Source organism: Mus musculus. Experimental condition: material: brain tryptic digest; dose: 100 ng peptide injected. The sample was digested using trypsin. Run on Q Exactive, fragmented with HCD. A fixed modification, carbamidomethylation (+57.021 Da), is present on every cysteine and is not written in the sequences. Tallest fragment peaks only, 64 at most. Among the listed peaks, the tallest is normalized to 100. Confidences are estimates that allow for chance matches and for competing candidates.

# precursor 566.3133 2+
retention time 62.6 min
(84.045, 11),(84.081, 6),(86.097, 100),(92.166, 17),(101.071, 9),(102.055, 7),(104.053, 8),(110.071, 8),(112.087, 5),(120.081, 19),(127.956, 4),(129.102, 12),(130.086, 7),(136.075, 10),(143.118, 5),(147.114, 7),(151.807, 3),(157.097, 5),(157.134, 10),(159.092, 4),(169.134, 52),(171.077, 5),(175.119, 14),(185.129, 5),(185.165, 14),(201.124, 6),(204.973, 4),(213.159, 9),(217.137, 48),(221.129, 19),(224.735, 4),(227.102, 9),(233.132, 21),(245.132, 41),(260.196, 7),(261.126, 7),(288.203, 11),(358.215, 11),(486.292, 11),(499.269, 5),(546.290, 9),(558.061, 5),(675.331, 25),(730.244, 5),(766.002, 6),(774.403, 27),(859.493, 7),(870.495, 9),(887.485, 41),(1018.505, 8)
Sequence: LMLVEEELR [confident, 99%]
Molecular formula: C49H86N12O16S
Explained intensity: 54%
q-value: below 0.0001
From protein: Ras/Rap GTPase-activating protein SynGAP (Syngap1, F6SEU4)
Organism: Mus musculus
Neutral mass: 1130.612 Da
Ions assigned: 86.097 is Imm-L/I, 217.137 is a2, 245.132 is b2, 887.485 is y7, 774.403 is y6, 675.331 is y5, 175.119 is y1, 185.165 is int LV-CO, 358.215 is b3, 84.045 is Imm-E-H2O, 288.203 is y2, 213.159 is int LV, 546.290 is y4, 104.053 is Imm-M, 102.055 is Imm-E, 112.087 is Imm-R-NH3